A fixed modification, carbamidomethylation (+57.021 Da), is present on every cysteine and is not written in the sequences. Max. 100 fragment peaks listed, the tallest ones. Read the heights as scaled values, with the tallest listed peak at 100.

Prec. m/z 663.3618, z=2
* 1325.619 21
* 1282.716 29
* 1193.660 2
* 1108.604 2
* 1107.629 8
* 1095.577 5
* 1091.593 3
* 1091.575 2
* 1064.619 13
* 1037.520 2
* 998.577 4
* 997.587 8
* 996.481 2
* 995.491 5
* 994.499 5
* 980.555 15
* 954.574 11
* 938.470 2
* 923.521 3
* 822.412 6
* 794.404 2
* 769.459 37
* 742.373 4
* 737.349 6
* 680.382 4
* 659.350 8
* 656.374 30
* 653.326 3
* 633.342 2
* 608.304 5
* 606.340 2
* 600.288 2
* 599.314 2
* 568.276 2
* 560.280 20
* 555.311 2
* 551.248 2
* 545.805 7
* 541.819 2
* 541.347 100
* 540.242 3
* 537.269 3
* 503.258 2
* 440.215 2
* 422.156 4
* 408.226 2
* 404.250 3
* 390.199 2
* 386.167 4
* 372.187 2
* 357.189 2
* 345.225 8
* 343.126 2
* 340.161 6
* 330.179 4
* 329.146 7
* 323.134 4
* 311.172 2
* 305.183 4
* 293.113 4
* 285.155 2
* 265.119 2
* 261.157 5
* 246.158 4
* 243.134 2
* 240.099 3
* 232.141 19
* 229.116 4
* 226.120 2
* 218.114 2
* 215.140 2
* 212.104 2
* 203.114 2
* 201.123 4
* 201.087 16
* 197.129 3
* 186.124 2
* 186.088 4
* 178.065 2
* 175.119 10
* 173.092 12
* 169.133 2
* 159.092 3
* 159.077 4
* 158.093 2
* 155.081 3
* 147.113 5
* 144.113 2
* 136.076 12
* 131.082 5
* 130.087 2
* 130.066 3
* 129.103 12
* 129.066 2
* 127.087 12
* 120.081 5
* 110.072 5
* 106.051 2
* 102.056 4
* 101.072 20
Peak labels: y1 +R 175.12; y2 +G 232.14; y3 +I 345.23; y5 +PV 541.35; y6 +D 656.37; y7 +L 769.46; y9 +GK[+43.0058] 997.59; b2 +AE 201.09; b3 +Q 329.15; b4 +G 386.17; y1-NH3 158.09; y9-NH3 980.56; y10-H2O 1107.63; y10-NH3 1108.60; b5-NH3 540.24; b6-NH3 653.33; a2 173.09; internal PV-CO 169.13; internal QG 186.09; internal PV 197.13; internal QGK[+43.0058] 357.19; Q immonium 101.07; E immonium 102.06
What it could be:
1. AEQGK[+43.0058]LDPVIGR [highly likely, 90%]
Monoisotopic mass: 1324.7099 Da
Error: -0.7 ppm
Bonds covered: 9 of 11
Precursor neutral mass: 1324.709 Da

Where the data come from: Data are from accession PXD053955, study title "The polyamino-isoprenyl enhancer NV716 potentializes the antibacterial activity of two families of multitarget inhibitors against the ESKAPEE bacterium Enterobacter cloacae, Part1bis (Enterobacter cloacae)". The sample is from Enterobacter cloacae. Sample details: strain: ATCC 23355; material: cell lysate; extract: streptavidin enrichment of click-labelled proteins. Proteolytic enzyme: trypsin. The experiment used Q Exactive Plus as its mass spectrometer. The software merged each recognised isotope cluster into one peak at charge 1.